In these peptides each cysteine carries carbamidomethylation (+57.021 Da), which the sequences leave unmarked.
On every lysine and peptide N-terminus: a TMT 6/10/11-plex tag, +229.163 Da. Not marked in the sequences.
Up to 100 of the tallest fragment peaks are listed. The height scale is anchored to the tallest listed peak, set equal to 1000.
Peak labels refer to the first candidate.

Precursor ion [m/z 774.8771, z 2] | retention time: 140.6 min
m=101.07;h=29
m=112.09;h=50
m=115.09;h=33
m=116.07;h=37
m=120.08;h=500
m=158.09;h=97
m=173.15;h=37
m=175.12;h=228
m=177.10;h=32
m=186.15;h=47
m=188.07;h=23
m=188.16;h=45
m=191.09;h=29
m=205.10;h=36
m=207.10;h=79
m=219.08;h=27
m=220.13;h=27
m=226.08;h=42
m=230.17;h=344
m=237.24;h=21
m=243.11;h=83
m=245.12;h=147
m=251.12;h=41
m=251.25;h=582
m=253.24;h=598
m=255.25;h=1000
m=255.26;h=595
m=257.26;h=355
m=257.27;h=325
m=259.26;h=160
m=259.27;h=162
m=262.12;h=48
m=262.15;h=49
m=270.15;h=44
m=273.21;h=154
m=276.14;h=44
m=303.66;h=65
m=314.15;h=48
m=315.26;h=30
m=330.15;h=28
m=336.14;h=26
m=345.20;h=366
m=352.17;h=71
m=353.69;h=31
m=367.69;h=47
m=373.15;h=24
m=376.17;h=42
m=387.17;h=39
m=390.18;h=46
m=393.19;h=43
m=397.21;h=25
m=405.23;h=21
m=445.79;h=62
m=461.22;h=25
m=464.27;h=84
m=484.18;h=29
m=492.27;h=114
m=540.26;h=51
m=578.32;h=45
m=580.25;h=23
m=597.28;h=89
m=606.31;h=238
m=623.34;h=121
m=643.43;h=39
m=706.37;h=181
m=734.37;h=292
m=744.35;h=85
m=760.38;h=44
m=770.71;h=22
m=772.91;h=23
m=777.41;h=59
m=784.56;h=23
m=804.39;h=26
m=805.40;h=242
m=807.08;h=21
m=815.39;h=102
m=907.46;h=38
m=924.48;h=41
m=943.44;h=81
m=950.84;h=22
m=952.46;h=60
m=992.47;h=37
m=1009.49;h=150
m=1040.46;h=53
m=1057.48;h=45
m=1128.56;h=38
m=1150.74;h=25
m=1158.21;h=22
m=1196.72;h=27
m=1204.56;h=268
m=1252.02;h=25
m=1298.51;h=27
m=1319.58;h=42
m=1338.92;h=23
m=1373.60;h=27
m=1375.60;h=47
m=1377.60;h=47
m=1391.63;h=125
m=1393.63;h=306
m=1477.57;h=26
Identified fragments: 175.12 (y1+); 262.15 (y2+); 393.19 (y3+); 540.26 (y4+); 597.28 (y5+); 744.35 (y6+); 815.39 (y7+); 943.44 (y8+); 1057.48 (y9+); 1204.56 (y10+); 345.20 (b1+); 492.27 (b2+); 606.31 (b3+); 734.37 (b4+); 805.40 (b5+); 952.46 (b6+); 1009.49 (b7+); 158.09 (y1-NH3+); 245.12 (y2-NH3+); 376.17 (y3-NH3+); 580.25 (y5-NH3+); 1040.46 (y9-NH3+); 992.47 (b7-NH3+); 464.27 (a2+); 578.32 (a3+); 706.37 (a4+); 777.41 (a5+); 924.48 (a6+); 276.14 (internal AFG); 314.15 (internal NQA); 336.14 (internal GFM); 352.17 (internal FGF); 390.18 (internal FNQ); 461.22 (internal FNQA); 101.07 (imm Q); 112.09 (imm R-NH3); 120.08 (imm F); 230.17 (whole tag)
Leading candidate: DFNQAFGFMSR, firm
Precursor error: +0.2 ppm | Species: Cyprinodon variegatus | Measured neutral mass: 1547.740 Da | Order taken from the database: none

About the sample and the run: Sample organism: Cyprinodon variegatus. Experimental condition: run type: fraction series; material: liver; sex: male; TMT mix: 5 ethinyl estradiol 100 ng/L pools and 5 solvent control (DMSO) pools; time: 7 days exposure. The peptides result from digestion with trypsin. Instrument = LTQ Orbitrap Elite.